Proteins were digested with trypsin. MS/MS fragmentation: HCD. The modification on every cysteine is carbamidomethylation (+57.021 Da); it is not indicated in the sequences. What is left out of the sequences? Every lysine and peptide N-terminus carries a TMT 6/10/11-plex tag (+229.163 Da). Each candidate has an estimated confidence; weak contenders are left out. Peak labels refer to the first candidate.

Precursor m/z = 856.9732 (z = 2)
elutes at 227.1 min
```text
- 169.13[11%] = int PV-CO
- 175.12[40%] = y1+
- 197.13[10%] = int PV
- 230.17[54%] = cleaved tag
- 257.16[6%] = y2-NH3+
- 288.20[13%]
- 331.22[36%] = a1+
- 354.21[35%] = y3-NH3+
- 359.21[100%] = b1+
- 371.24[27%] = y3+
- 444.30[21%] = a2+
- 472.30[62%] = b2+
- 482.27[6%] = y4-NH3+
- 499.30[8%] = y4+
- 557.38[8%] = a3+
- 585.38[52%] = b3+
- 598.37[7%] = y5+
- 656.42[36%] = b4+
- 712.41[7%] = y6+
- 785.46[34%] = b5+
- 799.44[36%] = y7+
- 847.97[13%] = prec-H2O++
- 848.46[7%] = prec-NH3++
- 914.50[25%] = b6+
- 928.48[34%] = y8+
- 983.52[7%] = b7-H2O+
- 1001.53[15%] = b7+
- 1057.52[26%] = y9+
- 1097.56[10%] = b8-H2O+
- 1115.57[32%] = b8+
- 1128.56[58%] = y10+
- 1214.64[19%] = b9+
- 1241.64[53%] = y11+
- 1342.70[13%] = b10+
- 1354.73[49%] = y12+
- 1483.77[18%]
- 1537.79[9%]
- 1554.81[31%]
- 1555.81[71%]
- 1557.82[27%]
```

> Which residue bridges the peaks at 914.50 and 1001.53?
The gap is 87.03, which matches serine (S), residue mass 87.03.

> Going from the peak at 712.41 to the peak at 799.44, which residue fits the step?
The gap comes to 87.03. The residue that fits is serine (S), residue mass 87.03.

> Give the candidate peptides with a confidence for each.
1. EILAEESNVQPVR (high)